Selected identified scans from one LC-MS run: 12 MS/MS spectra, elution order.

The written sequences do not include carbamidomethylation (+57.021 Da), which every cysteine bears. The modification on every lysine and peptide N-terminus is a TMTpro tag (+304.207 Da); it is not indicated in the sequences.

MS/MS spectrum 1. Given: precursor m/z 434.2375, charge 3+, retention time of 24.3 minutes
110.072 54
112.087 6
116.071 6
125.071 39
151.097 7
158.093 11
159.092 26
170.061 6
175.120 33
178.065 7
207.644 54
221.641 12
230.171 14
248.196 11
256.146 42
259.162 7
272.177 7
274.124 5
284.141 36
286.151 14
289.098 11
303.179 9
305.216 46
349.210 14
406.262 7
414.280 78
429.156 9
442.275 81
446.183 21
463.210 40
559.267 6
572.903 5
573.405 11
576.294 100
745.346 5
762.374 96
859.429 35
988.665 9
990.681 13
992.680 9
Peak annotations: y4 at 576.294; y5 at 762.374; b1 at 442.275; a1 at 414.280; imm H at 110.072; tag ion at 305.216; int PW-CO at 256.146; y3 at 463.210; int PW at 284.141; y6 at 859.429; y1 at 175.120; imm W at 159.092; y3-NH3 at 446.183; y2-NH3 at 286.151; b1 2+ at 221.641; int CQ at 289.098; y1-NH3 at 158.093; y2 at 303.179; imm R-NH3 at 112.087; y4-NH3 at 559.267; y5-NH3 at 745.346; int IC at 274.124
First choice: HPWICQR
Conf.: 99%
Alternatives: none
Calculated monoisotopic mass: 1299.6831 Da
Intensity explained: 76%
Bond coverage: 6 of 6
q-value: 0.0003

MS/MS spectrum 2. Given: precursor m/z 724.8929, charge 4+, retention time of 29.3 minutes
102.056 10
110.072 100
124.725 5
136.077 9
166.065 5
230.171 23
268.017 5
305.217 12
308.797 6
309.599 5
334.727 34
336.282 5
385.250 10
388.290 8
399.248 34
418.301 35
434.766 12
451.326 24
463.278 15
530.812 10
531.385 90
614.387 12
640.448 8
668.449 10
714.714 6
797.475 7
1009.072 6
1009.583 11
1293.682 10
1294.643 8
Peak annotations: imm H at 110.072; b2 at 531.385; b1 at 418.301; b4 2+ at 399.248; b3 2+ at 334.727; y1 at 451.326; b6 2+ at 463.278; tag ion at 305.217; b5 2+ at 434.766; y2 at 614.387; imm E at 102.056; b3 at 668.449; imm Y at 136.077; a3 at 640.448
First choice: IIHEAGYSEEECKQYK
Conf.: 99%
Alternatives: none
Calculated monoisotopic mass: 2895.5258 Da
Intensity explained: 76%
Bond coverage: 8 of 15
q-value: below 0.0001

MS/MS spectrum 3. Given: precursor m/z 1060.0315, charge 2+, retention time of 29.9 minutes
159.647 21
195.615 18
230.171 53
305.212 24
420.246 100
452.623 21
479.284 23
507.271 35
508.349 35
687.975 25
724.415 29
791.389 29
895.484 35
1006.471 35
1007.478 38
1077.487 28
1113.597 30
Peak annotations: b1 at 420.246; b7 iso1 at 1007.478; b7 at 1006.471; y6 at 895.484; y2 at 508.349; b2 at 507.271; y8 at 1113.597; y4 at 724.415; b8 at 1077.487; a2 at 479.284
First choice: DSPGETDAFGNSEGK
Conf.: 99%
Alternatives: none
Calculated monoisotopic mass: 2118.0362 Da
Intensity explained: 67%
Bond coverage: 7 of 14
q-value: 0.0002

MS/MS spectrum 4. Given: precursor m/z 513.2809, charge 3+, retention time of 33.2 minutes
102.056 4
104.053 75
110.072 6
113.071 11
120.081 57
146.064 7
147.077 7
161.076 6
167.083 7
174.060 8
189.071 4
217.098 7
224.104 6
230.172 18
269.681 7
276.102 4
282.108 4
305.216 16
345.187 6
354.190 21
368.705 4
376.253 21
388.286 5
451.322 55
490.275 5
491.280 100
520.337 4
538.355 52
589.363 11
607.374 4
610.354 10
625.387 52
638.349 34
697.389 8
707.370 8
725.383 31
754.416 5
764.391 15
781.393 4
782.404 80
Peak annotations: b2 at 491.280; b5 at 782.404; imm M at 104.053; imm F at 120.081; y1 at 451.322; y3 at 625.387; y2 at 538.355; b3 at 638.349; b4 at 725.383; b1 at 376.253; tag ion at 305.216; b5-H2O at 764.391; a3 at 610.354; b4-H2O at 707.370; a4 at 697.389; y2 2+ at 269.681; int GM-CO at 161.076; int SGM at 276.102; y3-H2O at 607.374; int GM at 189.071
First choice: ADFSGMSSK
Conf.: 99%
Alternatives: none
Calculated monoisotopic mass: 1536.8103 Da
Intensity explained: 81%
Bond coverage: 8 of 8
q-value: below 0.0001

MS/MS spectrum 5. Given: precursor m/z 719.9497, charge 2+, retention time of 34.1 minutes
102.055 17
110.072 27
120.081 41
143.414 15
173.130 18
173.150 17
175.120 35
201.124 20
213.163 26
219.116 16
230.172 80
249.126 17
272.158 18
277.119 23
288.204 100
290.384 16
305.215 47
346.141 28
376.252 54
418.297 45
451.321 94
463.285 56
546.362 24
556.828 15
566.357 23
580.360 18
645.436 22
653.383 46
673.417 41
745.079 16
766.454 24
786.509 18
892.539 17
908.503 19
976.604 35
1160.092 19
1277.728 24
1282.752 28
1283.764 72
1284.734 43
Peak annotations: y1 at 451.321; b2 at 463.285; b1 at 376.252; tag ion at 305.215; y3 at 653.383; b4 at 673.417; y6 at 976.604; y4 at 766.454; y2 at 566.357; b5 at 786.509
First choice: ASPLLSDK
Conf.: 90%
Alternatives: none
Calculated monoisotopic mass: 1437.8688 Da
Intensity explained: 33%
Bond coverage: 6 of 7
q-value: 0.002

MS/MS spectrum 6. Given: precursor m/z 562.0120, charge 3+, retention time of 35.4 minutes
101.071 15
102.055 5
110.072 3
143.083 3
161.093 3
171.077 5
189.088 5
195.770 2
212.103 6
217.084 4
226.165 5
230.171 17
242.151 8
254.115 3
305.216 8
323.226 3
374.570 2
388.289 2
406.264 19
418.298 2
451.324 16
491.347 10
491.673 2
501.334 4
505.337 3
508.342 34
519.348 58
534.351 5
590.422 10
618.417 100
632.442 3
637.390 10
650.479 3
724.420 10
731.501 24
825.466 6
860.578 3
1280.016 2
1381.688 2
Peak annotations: b3 at 618.417; b2 at 519.348; y2 at 508.342; b4 at 731.501; b1 at 406.264; y1 at 451.324; imm Q at 101.071; a3 at 590.422; y4 at 724.420; y3 at 637.390; int LQ at 242.151; tag ion at 305.216; y5 at 825.466; int TS-H2O at 171.077; imm E at 102.055; y1 2+ at 226.165; int TS at 189.088; b2-H2O at 501.334; int SE at 217.084; int TS-CO at 161.093
First choice: TLVLQTSEGK
Conf.: 99%
Alternatives: none
Calculated monoisotopic mass: 1683.0064 Da
Intensity explained: 82%
Bond coverage: 9 of 9
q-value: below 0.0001

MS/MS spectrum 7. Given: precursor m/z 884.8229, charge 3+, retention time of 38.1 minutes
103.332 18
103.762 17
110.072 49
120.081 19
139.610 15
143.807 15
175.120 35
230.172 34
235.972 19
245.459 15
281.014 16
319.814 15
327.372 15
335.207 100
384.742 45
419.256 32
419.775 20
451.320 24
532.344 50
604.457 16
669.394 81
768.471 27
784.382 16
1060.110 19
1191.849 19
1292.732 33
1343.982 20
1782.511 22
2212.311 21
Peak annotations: b3 2+ at 335.207; b3 at 669.394; b2 at 532.344; imm H at 110.072; b4 2+ at 384.742; y1 at 175.120; y9 at 1292.732; b1 at 419.256; b4 at 768.471; imm F at 120.081
First choice: NLHVVFTMNPSSEGLKDR
Conf.: 90%
Alternatives: none
Calculated monoisotopic mass: 2651.4351 Da
Intensity explained: 57%
Bond coverage: 6 of 17
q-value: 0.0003

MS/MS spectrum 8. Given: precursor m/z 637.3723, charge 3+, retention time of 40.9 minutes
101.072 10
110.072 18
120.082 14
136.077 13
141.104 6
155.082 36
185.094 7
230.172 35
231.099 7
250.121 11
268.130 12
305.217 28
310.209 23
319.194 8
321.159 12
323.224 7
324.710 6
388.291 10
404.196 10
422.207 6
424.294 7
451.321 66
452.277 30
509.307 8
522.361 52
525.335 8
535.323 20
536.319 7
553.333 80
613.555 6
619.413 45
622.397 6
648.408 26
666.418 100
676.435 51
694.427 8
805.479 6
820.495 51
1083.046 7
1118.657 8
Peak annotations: b3 at 666.418; b2 at 553.333; y1 at 451.321; y2 at 522.361; y4 at 676.435; b5 at 820.495; y3 at 619.413; int PG at 155.082; tag ion at 305.217; b3-H2O at 648.408; y3 2+ at 310.209; b2-H2O at 535.323; imm F at 120.082; a2 at 525.335; a1 at 424.294; int PS at 185.094; int TE at 231.099; y5 at 805.479
First choice: FTLPGPSTEGPAK
Conf.: 99%
Alternatives: none
Calculated monoisotopic mass: 1909.0806 Da
Intensity explained: 72%
Bond coverage: 8 of 12
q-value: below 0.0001

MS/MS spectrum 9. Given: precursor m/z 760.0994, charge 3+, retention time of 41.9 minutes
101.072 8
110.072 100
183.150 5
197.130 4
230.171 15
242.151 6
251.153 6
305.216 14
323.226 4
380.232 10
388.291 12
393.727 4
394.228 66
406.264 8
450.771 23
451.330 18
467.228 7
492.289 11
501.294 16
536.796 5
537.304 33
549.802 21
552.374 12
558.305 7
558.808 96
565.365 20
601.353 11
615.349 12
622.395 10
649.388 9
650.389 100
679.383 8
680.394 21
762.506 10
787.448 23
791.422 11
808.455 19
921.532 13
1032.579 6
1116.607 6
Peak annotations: b3 at 650.389; imm H at 110.072; b7 2+ at 558.808; b4 2+ at 394.228; b2 at 537.304; b5 2+ at 450.771; b4 at 787.448; b7-H2O 2+ at 549.802; y3 at 680.394; y2 at 565.365; y4 at 808.455; b6 2+ at 501.294; tag ion at 305.216; y5 at 921.532; b8 2+ at 615.349; b6-H2O 2+ at 492.289; y4-NH3 at 791.422; a3 at 622.395; imm Q at 101.072; b9 2+ at 679.383; b1 at 406.264; int HLTD at 467.228; int LH at 251.153; b7 at 1116.607; int IQ at 242.151
First choice: TMLHLTDIQLQDNK
Conf.: 99%
Alternatives: none
Calculated monoisotopic mass: 2277.2648 Da
Intensity explained: 83%
Bond coverage: 12 of 13
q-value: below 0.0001

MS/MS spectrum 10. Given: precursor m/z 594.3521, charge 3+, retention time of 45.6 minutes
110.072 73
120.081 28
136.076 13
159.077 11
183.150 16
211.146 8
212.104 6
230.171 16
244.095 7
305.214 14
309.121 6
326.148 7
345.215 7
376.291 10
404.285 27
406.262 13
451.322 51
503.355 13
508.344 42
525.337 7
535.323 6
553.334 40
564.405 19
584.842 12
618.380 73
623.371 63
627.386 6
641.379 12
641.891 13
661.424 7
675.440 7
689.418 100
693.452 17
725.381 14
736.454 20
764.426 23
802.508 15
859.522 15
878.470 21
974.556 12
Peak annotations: y1 at 451.322; b2 at 553.334; imm F at 120.081; b4 at 764.426; b5 at 878.470; y2 at 564.405; y3 at 693.452; tag ion at 305.214; b1 at 406.262; a2 at 525.337; y3-H2O at 675.440; int PNN at 326.148; b2-H2O at 535.323
First choice: TFPNNPLELK
Conf.: 90%
Alternatives: none
Calculated monoisotopic mass: 1780.0380 Da
Intensity explained: 29%
Bond coverage: 7 of 9
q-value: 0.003
Likely also present: VVDALGNAIDGK, charge 3, m/z 594.02; its peaks: b2 at 503.355; y2 at 508.344; b3 at 618.380; y3 at 623.371; b4 at 689.418; y4 at 736.454; b6 at 859.522

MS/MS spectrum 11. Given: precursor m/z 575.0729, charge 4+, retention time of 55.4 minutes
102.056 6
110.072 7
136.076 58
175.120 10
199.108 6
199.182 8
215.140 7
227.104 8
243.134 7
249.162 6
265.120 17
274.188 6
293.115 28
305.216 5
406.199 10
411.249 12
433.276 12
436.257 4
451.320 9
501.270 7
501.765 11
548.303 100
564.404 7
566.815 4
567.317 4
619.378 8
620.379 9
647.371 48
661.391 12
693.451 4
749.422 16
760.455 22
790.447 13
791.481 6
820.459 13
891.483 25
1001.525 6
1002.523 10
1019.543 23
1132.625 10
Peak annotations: b2 at 548.303; imm Y at 136.076; b3 at 647.371; int YE at 293.115; y7 at 891.483; y8 at 1019.543; b4 at 760.455; int YE-CO at 265.120; b1 at 433.276; y5 at 661.391; y3 at 411.249; y8-NH3 2+ at 501.765; int IYE at 406.199; y9 at 1132.625; y1 at 175.120; y8-NH3 at 1002.523; a3 at 619.378; y8-H2O 2+ at 501.270; imm H at 110.072; int EL-CO at 215.140; int EL at 243.134; y2 at 274.188; imm E at 102.056; y8-H2O at 1001.525; tag ion at 305.216; y9 2+ iso1 at 567.317; y9 2+ at 566.815
First choice: QDVIYELIQTELHHVR
Conf.: 99%
Alternatives: none
Calculated monoisotopic mass: 2296.2500 Da
Intensity explained: 81%
Bond coverage: 11 of 15
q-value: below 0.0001
Likely also present: MIAEAIPELK, charge 3, m/z 575.02; its peaks: y1 at 451.320; y2 at 564.404; b3 at 620.379; y3 at 693.451; b4 at 749.422; b5 at 820.459

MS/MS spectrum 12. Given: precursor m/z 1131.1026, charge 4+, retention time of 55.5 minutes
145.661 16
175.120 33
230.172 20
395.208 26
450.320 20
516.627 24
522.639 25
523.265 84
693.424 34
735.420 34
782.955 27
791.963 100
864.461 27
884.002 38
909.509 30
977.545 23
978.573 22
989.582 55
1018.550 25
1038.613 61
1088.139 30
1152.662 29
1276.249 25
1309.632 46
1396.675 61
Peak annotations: b9 2+ at 791.963; y5 at 523.265; b14 2+ at 1038.613; y13 at 1396.675; y12 at 1309.632; b11 2+ at 884.002; y7 at 735.420; b3 at 693.424; y1 at 175.120; b5 at 909.509; b15 2+ at 1088.139; y8 at 864.461; b9-H2O 2+ at 782.955; y3 at 395.208; b18 2+ at 1276.249; y9 at 977.545
First choice: FQLSEGPSKPSPLVVQFTSEGSTLSGCDIELVGAGYR
Conf.: 90%
Alternatives: none
Calculated monoisotopic mass: 4520.3394 Da
Intensity explained: 74%
Bond coverage: 15 of 36
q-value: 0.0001

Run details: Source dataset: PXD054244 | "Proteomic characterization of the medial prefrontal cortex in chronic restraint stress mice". Material from Mus musculus was analysed. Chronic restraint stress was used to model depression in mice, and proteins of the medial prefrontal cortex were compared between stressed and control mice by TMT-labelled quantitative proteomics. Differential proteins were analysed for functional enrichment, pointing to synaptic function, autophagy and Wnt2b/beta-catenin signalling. Cleaved with trypsin. The spectra were recorded on Orbitrap Fusion Lumos.